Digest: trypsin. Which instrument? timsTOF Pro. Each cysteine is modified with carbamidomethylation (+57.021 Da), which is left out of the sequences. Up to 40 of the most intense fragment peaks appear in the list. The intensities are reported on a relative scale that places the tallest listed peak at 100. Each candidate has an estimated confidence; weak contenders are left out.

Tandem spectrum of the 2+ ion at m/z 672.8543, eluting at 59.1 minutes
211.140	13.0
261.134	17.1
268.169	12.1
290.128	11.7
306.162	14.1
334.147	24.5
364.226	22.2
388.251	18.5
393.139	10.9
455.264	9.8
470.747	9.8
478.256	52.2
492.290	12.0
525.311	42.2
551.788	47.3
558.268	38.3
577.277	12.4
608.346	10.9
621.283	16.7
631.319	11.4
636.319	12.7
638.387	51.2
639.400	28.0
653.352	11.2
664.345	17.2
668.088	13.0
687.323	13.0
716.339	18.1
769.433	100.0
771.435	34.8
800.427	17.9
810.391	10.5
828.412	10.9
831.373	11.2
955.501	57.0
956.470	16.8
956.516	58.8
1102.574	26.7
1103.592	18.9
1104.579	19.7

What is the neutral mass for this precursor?
1343.694 Da, found by subtracting 1.00728 from the m/z and multiplying the difference by 2.

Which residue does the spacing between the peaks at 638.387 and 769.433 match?
The separation is 131.046, consistent with methionine (M) at residue mass 131.040.

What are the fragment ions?
* 388.251 = y3 +LQK
* 525.311 = y4 +H
* 638.387 = y5 +L
* 769.433 = y6 +M
* 955.501 = y7 +W
* 478.256 = y7^2
* 1102.574 = y8 +F
* 551.788 = y8^2
* 608.346 = y9^2 +L
* 558.268 = b4-H2O
* 664.345 = precursor-NH3^2
* 492.290 = int. LHLQ

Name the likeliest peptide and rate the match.
  ELFWMLHLQK, very high, 99%

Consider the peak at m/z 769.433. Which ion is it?
For m/z 769.433, the assignment is y6: the last 6 residues (MLHLQK), charge 1+.

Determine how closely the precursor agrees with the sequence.
Expected m/z 672.8603; deviation -8.9 ppm.

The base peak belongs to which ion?
Peak m/z 769.433 -> y6: the last 6 residues (MLHLQK), charge 1+.